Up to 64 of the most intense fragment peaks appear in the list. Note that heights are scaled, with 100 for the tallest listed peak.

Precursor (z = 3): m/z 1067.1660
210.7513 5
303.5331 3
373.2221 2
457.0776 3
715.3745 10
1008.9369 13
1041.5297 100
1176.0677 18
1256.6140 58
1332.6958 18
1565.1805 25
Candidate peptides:
  YPFKPDTPPEGGSGGGGAAAEGSAPQTPDLSGAR: low, 60%
  other: low, 40%
Precursor neutral mass: 3198.476 Da
Ion assignments: 373.22 [internal PFK], 715.37 [y7], 1041.53 [y10], 1176.07 [y27++], 1256.61 [y13]

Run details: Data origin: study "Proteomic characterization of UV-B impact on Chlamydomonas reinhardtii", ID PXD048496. Origin (species): Chlamydomonas reinhardtii. Sample details: material: cells, membrane-enriched pellet; treatment: UV-B; time: 16 h; medium: High Salt Medium. Digestion of the proteins employed trypsin. Acquired on Q Exactive HF.